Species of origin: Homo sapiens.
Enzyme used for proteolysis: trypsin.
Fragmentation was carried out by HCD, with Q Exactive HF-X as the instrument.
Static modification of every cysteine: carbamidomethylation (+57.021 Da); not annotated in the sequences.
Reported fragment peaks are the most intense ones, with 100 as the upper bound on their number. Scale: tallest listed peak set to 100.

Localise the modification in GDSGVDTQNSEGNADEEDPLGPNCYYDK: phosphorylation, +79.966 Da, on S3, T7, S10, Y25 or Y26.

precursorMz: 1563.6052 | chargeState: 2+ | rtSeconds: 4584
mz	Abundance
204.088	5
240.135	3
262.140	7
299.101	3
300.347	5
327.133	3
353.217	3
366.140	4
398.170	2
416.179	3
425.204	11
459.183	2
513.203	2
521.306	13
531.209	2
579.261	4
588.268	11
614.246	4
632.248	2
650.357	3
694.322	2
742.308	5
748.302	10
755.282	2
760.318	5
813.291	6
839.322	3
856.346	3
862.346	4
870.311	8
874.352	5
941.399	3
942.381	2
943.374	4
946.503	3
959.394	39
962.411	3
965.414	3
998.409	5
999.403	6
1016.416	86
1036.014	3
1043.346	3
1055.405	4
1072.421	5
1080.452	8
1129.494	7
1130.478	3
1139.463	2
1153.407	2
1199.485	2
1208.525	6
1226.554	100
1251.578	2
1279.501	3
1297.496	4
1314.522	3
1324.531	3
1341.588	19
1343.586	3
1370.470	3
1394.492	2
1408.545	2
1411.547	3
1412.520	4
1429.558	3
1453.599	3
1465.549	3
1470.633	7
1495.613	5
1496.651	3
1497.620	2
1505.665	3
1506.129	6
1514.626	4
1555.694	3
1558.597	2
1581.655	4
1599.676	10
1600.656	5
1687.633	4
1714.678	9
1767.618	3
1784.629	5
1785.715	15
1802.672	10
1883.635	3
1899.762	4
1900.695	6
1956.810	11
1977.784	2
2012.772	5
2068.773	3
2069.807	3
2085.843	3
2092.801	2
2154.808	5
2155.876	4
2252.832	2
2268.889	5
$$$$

b8 at 760.318, b9 at 874.352 and y19 at 2252.832 can be matched with the modification on S10, but not with it on T7. Compatible with b5 at 416.179, b8 at 760.318 and b9 at 874.352: S10. Not compatible: S3. A fit to y7 at 959.394, y8 at 1016.416 and y10 at 1226.554 is obtained with S10 and not with Y25. S10 is the modified position, so the peptide reads GDSGVDTQNS(ph)EGNADEEDPLGPNCYYDK.

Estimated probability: 90%
Annotated peaks:
262.140 y2
425.204 y3
588.268 y4
748.302 y5
862.346 y6
959.394 y7
1016.416 y8
1129.494 y9
1226.554 y10
1341.588 y11
1470.633 y12
1599.676 y13
1714.678 y14
1785.715 y15
1899.762 y16
1956.810 y17
2085.843 y18
2252.832 y19
416.179 b5
531.209 b6
632.248 b7
760.318 b8
874.352 b9
1412.520 b14
941.399 y7-H2O
942.381 y7-NH3
998.409 y8-H2O
999.403 y8-NH3
1208.525 y10-H2O
1324.531 y11-NH3
1453.599 y12-NH3
1581.655 y13-H2O
2068.773 y18-NH3
2268.889 y20-H3PO4
299.101 b4-H2O
398.170 b5-H2O
513.203 b6-H2O
614.246 b7-H2O
742.308 b8-H2O
856.346 b9-H2O
943.374 b10-H3PO4
1072.421 b11-H3PO4
1314.522 b14-H3PO4
1394.492 b14-H2O
1429.558 b15-H3PO4
1558.597 b16-H3PO4
1687.633 b17-H3PO4
1767.618 b17-H2O
1802.672 b18-H3PO4
1883.635 b18-NH3
2012.772 b20-H3PO4
2092.801 b20-H2O
2069.807 b21-H3PO4
1514.626 precursor-H3PO4^2
327.133 int YY
459.183 int DTQN
813.291 int PNCYYD